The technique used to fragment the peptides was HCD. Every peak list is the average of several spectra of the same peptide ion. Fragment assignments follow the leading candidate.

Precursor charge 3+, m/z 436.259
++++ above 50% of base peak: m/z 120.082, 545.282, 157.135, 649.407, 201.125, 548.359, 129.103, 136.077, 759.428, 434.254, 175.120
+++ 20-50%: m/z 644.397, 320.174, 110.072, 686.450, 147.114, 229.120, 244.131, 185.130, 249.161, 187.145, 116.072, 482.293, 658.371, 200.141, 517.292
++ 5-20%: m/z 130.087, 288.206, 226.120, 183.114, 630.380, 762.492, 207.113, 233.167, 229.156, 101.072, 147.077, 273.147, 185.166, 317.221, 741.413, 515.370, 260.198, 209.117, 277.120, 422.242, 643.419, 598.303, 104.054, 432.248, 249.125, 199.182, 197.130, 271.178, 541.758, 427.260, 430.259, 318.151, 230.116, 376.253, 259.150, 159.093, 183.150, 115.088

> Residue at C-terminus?
Arginine, R.

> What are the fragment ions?
175.120 y1 +R, 288.206 y2 +I, 548.359 y4 +LF, 649.407 y5 +T, 762.492 y6 +L, 320.174 b2 +RY, 209.117 b3^2 +P, 545.282 b4 +Q, 273.147 b4^2, 658.371 b5 +L, 271.178 y2-NH3, 741.413 b6-H2O, 517.292 a4, 630.380 a5, 430.259 precursor-H2O^3, 101.072 imm Q, 120.082 imm F, 136.077 imm Y

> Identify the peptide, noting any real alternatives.
RYPQLTLFIR (prob. 99%)

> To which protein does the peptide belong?
tRNA (adenine(37)-N6)-methyltransferase (trmO, P28634), residues 179 to 188.